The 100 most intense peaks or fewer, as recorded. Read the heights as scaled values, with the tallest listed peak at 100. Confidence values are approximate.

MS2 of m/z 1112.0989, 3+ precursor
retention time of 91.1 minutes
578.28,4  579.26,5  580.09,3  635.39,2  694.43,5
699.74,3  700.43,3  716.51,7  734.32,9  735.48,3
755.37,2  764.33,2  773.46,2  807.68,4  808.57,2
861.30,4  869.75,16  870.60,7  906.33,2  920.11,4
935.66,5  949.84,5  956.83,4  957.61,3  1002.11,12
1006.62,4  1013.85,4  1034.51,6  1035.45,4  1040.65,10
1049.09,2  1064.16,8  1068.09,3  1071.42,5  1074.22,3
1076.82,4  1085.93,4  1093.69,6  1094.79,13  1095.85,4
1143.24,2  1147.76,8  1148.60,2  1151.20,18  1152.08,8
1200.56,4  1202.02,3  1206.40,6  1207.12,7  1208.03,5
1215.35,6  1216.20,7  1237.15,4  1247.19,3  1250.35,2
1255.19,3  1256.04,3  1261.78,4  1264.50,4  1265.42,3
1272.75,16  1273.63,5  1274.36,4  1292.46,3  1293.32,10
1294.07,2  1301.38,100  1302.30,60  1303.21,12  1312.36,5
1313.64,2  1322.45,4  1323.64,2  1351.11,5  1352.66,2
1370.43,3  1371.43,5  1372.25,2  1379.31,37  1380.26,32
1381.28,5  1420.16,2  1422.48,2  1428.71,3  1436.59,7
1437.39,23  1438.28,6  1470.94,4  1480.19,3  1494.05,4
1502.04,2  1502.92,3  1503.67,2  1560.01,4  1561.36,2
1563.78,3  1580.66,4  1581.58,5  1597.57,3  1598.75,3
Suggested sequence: DTDMDGVGDQC[+71.0371]DNC[+57.0215]PLEHNPDQLDSDSDR
Estimated probability: 90%
Modifications: propionamide on C11 and carbamidomethylation on C14; Chemical formula: C128H196N40O59S3; Calculated mass: 3333.2728 Da; Mass error: +0.6 ppm; Intensity explained: 37%; Bonds covered: 11 of 28
Peak labels: b5 at 578.28, y5 at 579.26, b6 at 635.39, y6 at 694.43, b7 at 734.32, b7 isotope at 735.48, y15++ at 869.75, b9 at 906.33, y26+++ at 1002.11, b10 at 1034.51, b10 isotope at 1035.45, b19++ at 1094.79, y19++ at 1151.20, y21++ at 1272.75, y22++ at 1301.38, y24++ at 1379.31, b14 at 1597.57, b14 isotope at 1598.75

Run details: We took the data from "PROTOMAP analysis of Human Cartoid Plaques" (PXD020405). The specimen is from Homo sapiens. The protease used was trypsin. Fragment ions were generated by CID. Fragment masses are of low resolution, good to about 0.5 m/z.